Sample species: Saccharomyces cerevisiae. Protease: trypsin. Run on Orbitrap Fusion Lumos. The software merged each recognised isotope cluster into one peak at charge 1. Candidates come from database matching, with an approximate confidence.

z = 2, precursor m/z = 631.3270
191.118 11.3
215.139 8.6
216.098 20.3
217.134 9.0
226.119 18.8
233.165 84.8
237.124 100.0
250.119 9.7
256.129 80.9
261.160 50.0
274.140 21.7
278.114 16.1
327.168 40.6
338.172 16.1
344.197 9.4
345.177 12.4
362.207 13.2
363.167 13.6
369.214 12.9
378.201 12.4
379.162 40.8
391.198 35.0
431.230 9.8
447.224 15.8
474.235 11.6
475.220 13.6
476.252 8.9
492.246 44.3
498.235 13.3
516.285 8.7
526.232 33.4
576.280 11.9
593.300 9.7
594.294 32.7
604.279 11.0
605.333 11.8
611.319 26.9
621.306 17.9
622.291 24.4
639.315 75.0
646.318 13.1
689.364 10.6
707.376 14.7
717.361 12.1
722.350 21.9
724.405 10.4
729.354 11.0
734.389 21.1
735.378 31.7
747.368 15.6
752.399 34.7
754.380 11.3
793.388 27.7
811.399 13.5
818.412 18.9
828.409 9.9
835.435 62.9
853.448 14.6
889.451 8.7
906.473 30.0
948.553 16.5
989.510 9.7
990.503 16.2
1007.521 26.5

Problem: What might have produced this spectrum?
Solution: LFTNYITATAF 0.99

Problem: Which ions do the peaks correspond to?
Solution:
y2	237.124
a2	233.165
int TAT-H2O	256.129
b5	639.315
b7-H2O	835.435
b2	261.160
y5-H2O	492.246
int TNY	379.162
y4-H2O	391.198
b6	752.399
int FTNY	526.232
b6-NH3	735.378
b8-H2O	906.473
a5	611.319
b9-H2O	1007.521
b5-NH3	622.291
int TAT	274.140
b6-H2O	734.389
int TN	216.098
b5-H2O	621.306
int NY	278.114
y3	338.172
b7	853.448
int FTN	363.167
b3	362.207
int TATA	345.177
int YIT	378.201
y6-H2O	605.333
a6	724.405
int NY-CO	250.119
b3-H2O	344.197
b4	476.252
int IT	215.139

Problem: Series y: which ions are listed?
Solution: y2 and y3.

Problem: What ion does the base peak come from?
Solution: m/z 237.124 corresponds to y2, i.e. the last 2 residues (AF), charge 1+.